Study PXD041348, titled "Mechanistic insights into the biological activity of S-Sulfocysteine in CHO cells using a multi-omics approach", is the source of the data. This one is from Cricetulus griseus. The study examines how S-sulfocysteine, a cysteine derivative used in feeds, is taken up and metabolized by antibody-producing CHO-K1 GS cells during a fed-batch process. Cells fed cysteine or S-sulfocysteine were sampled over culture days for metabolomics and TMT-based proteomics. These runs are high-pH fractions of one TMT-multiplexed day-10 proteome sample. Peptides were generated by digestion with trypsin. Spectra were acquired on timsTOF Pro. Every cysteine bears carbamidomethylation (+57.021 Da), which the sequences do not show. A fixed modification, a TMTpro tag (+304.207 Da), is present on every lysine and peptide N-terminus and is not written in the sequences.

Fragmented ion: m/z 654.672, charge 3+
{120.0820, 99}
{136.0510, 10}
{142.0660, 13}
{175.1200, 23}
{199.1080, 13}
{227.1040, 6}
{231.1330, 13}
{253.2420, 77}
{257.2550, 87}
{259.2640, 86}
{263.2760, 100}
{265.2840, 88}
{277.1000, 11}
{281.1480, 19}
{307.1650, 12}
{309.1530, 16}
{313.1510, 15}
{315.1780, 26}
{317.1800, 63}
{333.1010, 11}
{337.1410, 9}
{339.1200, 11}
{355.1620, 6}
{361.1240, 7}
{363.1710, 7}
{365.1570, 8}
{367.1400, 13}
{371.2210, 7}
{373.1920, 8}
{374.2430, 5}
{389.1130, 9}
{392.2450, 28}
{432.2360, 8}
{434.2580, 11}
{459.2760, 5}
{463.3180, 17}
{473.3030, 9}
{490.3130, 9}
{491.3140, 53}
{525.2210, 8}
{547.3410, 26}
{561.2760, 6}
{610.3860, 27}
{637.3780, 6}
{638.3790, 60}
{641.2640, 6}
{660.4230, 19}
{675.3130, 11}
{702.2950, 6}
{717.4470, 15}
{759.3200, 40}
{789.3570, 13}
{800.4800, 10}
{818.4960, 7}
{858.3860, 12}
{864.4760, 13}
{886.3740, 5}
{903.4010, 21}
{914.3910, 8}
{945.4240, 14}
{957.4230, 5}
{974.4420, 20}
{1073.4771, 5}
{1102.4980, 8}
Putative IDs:
1. EILGTAQSVGCNVD[Dehydrated]GR, probability 0.35
What each peak is: 175.1200 y1 +R; 702.2950 y6; 759.3200 y7 +G; 858.3860 y8 +V; 945.4240 y9 +S; 1073.4771 y10 +Q; 434.2580 b1 +E; 547.3410 b2 +I; 660.4230 b3 +L; 717.4470 b4 +G; 818.4960 b5 +T; 800.4800 b5-H2O